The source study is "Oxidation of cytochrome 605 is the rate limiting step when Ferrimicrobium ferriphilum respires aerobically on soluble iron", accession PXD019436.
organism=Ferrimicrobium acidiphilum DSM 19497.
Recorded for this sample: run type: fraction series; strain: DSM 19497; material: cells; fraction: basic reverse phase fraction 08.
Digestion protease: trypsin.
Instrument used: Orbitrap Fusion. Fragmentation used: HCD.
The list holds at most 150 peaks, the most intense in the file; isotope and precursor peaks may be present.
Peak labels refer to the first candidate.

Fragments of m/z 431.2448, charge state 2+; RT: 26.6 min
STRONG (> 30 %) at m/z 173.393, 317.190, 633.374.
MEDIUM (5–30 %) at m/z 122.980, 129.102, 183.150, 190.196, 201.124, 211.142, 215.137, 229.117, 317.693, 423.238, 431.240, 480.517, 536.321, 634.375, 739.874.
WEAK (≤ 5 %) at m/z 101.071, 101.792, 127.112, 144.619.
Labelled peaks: 201.124 [a2], 229.117 [b2], 317.190 [y5(2+)], 317.693 [y5(2+)+i], 423.238 [y3], 536.321 [y4], 633.374 [y5], 634.375 [y5+i]
Possible identities:
1. VEPLFTR, 95%
Elemental formula: C40H64N10O11
Calculated mass: 860.4756 Da
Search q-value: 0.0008
From protein: Acetyl-S-ACP:malonate ACP transferase (madA, A0A0D8FTA8)
Protein's organism: Ferrimicrobium acidiphilum
Measured neutral mass: 860.475 Da
Order not shown by the fragments: V1-E2, F5-R7